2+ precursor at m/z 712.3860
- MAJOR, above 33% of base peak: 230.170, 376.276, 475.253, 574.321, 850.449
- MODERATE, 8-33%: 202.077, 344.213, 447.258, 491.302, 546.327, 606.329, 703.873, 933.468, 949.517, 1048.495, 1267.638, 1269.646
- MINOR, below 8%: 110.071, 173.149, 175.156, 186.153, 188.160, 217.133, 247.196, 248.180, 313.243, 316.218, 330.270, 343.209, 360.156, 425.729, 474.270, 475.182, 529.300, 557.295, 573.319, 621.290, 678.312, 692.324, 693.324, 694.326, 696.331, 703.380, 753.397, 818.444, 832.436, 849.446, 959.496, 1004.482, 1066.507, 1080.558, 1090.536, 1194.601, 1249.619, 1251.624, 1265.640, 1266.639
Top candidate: [+229.1629]-NMVPFDDK[+229.1629]
Probability: 99%
Mods: a TMT 6/10/11-plex tag on the N-terminus and a TMT 6/10/11-plex tag on K8; Precursor mass error: -0.6 ppm; Intensity explained: 81%; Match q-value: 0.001; Observed mass: 1422.757 Da
Assignments:
850.449	y5
475.253	b2
574.321	b3
376.276	y1
230.170	tag ion
344.213	b1
491.302	y2
447.258	a2
546.327	a3
933.468	b6
1048.495	b7
949.517	y6
703.873	p-NH3(2+)
606.329	y3
753.397	y4
1080.558	y7
316.218	a1
832.436	y5-H2O
475.182	internal PFDD
557.295	b3-NH3
818.444	b5
703.380	p-H2O(2+)
360.156	internal PFD
425.729	y5(2+)

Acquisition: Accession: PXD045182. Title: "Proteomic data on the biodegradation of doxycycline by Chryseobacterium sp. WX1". The biological source of the sample is Chryseobacterium sp. P567. Sample details: strain: WX1; material: cells; time: 24 h; medium: doxycycline degradation medium. Digestion was done with trypsin. Note that the data were acquired on Orbitrap Exploris 480 with HCD fragmentation.